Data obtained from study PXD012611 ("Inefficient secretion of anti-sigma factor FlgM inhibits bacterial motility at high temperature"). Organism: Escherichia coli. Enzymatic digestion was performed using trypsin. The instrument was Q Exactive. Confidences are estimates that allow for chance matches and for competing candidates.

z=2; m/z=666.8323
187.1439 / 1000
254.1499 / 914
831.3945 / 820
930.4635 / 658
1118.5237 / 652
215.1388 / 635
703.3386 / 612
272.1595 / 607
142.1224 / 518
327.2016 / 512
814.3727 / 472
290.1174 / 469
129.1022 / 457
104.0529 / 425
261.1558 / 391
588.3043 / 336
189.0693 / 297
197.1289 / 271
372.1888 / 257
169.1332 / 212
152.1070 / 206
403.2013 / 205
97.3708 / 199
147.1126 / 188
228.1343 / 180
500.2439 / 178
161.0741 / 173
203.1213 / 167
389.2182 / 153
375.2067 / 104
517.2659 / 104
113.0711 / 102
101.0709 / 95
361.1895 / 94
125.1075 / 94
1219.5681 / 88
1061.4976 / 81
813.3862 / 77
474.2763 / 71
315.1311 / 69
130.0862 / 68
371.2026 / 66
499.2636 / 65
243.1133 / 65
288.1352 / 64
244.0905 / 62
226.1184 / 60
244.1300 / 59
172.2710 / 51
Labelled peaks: {"Q immonium": 101.07, "M immonium": 104.05, "y1-H2O": 129.10, "y1-NH3": 130.09, "y1": 147.11, "int. GM-CO": 161.07, "a2": 187.14, "int. GM": 189.07, "b2-H2O": 197.13, "b2": 215.14, "int. VQ": 228.13, "int. QD": 244.09, "y2-NH3": 244.13, "b3-H2O": 254.15, "y2": 261.16, "b3": 272.16, "int. GMV": 288.14, "int. TGM": 290.12, "int. QDA": 315.13, "y3-H2O": 371.20, "y3-NH3": 372.19, "a4": 375.21, "y3": 389.22, "b4": 403.20, "y4-H2O": 499.26, "y4-NH3": 500.24, "y4": 517.27, "y5": 588.30, "y6": 703.34, "y7-H2O": 813.39, "y7-NH3": 814.37, "y7": 831.39, "y8": 930.46, "y9": 1061.50, "y10": 1118.52, "y11": 1219.57}
Possible identities:
1. LTGMVQDAQQNK	0.99
Modified residues: none; Molecular formula: C54H93N17O20S; Calculated monoisotopic mass: 1331.6503 Da; Error: -0.2 ppm; Intensity explained: 83%; Backbone bonds with an ion: 11 of 11; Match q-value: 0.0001; Species: Escherichia coli; Observed mass: 1331.650 Da; Order not fixed by the main ion series: none